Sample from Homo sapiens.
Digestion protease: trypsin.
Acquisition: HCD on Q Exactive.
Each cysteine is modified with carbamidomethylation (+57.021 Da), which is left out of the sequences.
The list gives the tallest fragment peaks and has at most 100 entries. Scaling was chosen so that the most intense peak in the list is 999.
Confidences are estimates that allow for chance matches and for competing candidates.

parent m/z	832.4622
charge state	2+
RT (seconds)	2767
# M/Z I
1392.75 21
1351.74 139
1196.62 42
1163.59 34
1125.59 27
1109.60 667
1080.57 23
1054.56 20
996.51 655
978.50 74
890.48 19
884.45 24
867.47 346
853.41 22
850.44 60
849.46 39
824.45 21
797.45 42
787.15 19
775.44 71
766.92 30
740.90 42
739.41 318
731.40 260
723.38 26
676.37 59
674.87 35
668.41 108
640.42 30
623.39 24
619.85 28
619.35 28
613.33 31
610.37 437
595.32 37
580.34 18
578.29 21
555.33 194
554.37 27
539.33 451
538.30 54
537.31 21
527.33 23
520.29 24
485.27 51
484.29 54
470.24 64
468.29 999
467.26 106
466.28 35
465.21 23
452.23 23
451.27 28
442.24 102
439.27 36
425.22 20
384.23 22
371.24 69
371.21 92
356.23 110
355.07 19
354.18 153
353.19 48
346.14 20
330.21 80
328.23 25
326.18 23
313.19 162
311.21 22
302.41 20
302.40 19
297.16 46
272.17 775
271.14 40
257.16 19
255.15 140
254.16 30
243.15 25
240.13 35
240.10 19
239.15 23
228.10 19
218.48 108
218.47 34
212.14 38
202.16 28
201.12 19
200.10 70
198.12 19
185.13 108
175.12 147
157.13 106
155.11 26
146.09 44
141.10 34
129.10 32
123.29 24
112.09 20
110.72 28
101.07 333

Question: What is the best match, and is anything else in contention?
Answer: LAQK(+114.04)LEQEAAPVPR - near certain, 99%

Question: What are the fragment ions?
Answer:
immonium Q	101.07
immonium R-NH3	112.09
a2	157.13
y1	175.12
b2	185.13
internal AQ	200.10
internal AAP	240.13
y2-H2O	254.16
y2-NH3	255.15
y2	272.17
b3	313.19
internal K(+114.04)L-CO	328.23
internal K(+114.04)L	356.23
internal QK(+114.04)	371.21
y3	371.24
internal AQK(+114.04)	442.24
y4-NH3	451.27
internal K(+114.04)LE-H2O	467.26
y4	468.29
internal QK(+114.04)L	484.29
internal K(+114.04)LE	485.27
a4	527.33
b4-H2O	537.31
b4-NH3	538.30
y5	539.33
b4	555.33
y6	610.37
internal QK(+114.04)LE	613.33
a5	640.42
b5	668.41
y11++	676.37
y12-H2O++	731.40
y7	739.41
b6	797.45
y8-H2O	849.46
y8-NH3	850.44
y8	867.47
y9-H2O	978.50
y9	996.51
b8	1054.56
y10	1109.60
b9	1125.59
b10	1196.62
y11	1351.74
b12	1392.75

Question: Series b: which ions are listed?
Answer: b2, b3, b4, b5, b6, b8, b9, b10 and b12.

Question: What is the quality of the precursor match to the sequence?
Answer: The m/z should be 832.4599 in theory, so the error is +2.7 ppm.